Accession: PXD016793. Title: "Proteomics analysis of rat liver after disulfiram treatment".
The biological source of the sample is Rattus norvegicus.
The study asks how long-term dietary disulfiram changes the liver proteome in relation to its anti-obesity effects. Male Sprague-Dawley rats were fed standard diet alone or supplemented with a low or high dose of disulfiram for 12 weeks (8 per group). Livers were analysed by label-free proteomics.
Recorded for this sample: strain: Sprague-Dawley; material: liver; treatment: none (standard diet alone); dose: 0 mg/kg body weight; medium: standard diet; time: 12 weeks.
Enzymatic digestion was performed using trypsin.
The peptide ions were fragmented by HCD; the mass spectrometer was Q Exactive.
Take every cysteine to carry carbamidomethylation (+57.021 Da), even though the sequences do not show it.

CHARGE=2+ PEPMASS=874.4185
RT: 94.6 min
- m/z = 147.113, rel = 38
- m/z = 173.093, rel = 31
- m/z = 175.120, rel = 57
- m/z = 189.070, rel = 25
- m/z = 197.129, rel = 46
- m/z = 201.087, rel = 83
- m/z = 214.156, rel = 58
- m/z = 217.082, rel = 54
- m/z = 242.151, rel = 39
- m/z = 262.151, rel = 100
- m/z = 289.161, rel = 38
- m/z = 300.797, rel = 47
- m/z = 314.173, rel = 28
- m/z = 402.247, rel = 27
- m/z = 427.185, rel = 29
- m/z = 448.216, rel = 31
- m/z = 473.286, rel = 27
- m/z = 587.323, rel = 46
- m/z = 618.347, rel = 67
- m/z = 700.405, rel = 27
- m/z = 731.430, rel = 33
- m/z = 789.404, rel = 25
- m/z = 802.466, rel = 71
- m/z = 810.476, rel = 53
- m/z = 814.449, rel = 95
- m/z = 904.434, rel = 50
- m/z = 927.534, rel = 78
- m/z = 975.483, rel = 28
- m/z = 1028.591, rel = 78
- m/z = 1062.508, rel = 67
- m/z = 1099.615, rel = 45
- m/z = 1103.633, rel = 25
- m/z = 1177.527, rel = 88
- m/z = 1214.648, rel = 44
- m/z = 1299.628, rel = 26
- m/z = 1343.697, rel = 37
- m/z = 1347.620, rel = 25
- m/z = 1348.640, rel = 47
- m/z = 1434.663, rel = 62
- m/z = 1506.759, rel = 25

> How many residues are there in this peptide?
It has 17 residues.

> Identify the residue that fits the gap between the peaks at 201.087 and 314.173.
A residue mass of 113.084, that of leucine or isoleucine (L/I), matches the observed gap of 113.086.

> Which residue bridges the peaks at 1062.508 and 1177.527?
Between the peaks lies a gap of 115.019, matching aspartate (D), for which the residue mass is 115.027.

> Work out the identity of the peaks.
175.12 → y1 +R
262.15 → y2 +S
448.22 → y4 +AD
789.40 → y7 +IEV
904.43 → y8 +D
975.48 → y9 +A
1062.51 → y10 +S
1177.53 → y11 +D
1347.62 → y13 +GL
1434.66 → y14 +S
201.09 → b2 +EA
314.17 → b3 +I
173.09 → a2

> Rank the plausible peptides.
* EAISGLDSADIEVADSR [near certain, 99%]

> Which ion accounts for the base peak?
The ion y2 accounts for m/z 262.151: the last 2 residues (SR), charge 1+.

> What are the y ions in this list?
y1, y2, y4, y7, y8, y9, y10, y11, y13 and y14.

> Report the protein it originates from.
PDZ domain-containing protein MAGIX (Magix, Q6AYQ0), residues 65 to 81; number of other genes with the same peptide: 1.

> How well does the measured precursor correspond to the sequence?
Error in ppm: -2.7 (calculated m/z 874.4209).